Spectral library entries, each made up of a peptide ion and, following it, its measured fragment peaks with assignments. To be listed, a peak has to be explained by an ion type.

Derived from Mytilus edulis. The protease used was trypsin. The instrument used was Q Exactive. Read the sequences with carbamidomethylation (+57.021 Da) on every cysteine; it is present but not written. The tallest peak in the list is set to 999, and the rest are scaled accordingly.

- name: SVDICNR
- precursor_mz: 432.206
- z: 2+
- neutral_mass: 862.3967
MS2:
60.0448 ... 67 (a1)
72.0811 ... 227 (imm. V)
86.0966 ... 358 (imm. L/I)
87.0554 ... 85 (imm. N)
88.0393 ... 19 (imm. D)
112.0869 ... 21 (imm. R-NH3)
133.0429 ... 38 (imm. C(cam))
158.0918 ... 22 (y1-NH3)
159.1124 ... 999 (a2)
175.1185 ... 85 (y1)
187.1072 ... 129 (b2)
272.1354 ... 35 (y2-NH3)
289.1610 ... 31 (y2)
302.1333 ... 52 (b3)
449.1912 ... 144 (y3)
562.2748 ... 166 (y4)
660.2689 ... 30 (y5-NH3)
677.3013 ... 460 (y5)
Estimated confidence: 99%